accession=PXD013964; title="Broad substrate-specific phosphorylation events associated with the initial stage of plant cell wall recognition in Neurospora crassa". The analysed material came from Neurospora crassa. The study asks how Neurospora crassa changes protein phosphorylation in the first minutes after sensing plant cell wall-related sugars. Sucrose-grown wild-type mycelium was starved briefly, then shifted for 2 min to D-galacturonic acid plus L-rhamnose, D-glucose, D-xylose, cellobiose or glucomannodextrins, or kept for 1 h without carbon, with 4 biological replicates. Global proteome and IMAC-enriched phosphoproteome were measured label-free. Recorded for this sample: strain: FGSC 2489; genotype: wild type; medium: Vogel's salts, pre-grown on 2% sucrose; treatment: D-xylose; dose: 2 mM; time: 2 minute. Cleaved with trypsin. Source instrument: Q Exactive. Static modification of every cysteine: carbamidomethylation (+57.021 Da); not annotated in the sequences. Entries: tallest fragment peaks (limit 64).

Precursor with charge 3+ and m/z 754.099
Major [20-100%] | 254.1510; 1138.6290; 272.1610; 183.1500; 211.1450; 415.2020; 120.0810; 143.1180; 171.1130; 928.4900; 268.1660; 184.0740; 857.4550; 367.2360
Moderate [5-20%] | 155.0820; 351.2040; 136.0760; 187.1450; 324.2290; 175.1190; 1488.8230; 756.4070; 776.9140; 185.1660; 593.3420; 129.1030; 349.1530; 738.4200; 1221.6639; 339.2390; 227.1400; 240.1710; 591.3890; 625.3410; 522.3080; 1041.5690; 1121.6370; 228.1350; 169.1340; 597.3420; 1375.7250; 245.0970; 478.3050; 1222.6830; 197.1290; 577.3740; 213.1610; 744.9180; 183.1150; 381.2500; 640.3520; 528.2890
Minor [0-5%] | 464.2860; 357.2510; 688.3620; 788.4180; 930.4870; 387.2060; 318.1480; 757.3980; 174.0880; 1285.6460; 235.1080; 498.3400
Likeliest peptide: GITIPIIPGIM[Oxidation]PIATYASFIR (confidence 0.99)
Monoisotopic mass: 2259.2701 Da
Explained intensity: 79%
Backbone bonds with an ion: 11 of 20
From protein: Methylenetetrahydrofolate reductase 1 (NCU07690, Q7S830)
Position in protein: 203-223
Precursor neutral mass: 2259.275 Da
Stretches of unproven order: G1-I2, I4-I7, P8-M11, S18-I20
Peak assignments:
F immonium 120.0810
Y immonium 136.0760
a2 143.1180
internal PG 155.0820
b2 171.1130
y1 175.1190
internal IP-CO 183.1500
internal IP 211.1450
internal YA 235.1080
internal M[Oxidation]P 245.0970
b3-H2O 254.1510
internal IPG 268.1660
b3 272.1610
internal GIM[Oxidation] 318.1480
internal IPI 324.2290
b4-H2O 367.2360
internal IIPG 381.2500
internal PGIM[Oxidation] 415.2020
b5-H2O 464.2860
internal PIIPG 478.3050
y4 522.3080
b6-H2O 577.3740
internal PIIPGI 591.3890
y5 593.3420
internal PGIM[Oxidation]PI 625.3410
y14-CH4SO 2+ 744.9180
y6 756.4070
y14 2+ 776.9140
y7 857.4550
y8 928.4900
y9 1041.5690
y10 1138.6290
y11-CH4SO 1221.6639
y14-CH4SO 1488.8230